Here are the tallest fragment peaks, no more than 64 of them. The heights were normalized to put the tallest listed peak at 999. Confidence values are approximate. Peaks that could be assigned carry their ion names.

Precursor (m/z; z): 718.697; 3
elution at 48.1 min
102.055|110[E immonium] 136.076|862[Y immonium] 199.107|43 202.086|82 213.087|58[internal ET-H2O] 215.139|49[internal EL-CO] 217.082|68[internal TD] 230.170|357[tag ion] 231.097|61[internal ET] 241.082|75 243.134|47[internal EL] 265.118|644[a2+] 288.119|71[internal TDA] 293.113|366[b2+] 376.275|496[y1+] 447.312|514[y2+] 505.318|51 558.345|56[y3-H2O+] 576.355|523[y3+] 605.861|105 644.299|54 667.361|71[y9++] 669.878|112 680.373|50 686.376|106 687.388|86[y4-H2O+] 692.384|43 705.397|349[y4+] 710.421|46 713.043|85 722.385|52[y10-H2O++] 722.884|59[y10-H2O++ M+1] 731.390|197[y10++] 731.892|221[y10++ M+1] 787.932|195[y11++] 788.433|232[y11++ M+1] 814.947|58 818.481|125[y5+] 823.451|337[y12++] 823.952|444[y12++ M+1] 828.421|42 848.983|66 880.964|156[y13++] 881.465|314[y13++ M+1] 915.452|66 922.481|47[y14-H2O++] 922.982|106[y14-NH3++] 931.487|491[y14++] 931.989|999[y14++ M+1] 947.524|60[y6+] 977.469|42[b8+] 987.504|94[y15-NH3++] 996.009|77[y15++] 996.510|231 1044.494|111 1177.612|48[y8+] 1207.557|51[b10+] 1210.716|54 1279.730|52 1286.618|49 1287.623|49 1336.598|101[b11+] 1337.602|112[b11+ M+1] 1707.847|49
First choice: YETDAIQRTEELEEAK(tmt)
Match probability: 99%
Other candidates: -
PTMs: a TMT 6/10/11-plex tag on K16 | Chemical formula: C89[13C]4H149N22[15N]O35 | Share of listed intensity explained: 85% | Bond coverage: 14 of 15 | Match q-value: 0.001

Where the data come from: The sample originates from Mus musculus. Sample details: strain: C57BL/6J; material: quadriceps muscle; extract: TiO2 phosphopeptide enrichment (acetyl-lysine flow-through); sex: female; mixed groups: young, aged, aged + Corylin, pooled reference. Proteolysis: trypsin. Spectra from Orbitrap Fusion Lumos.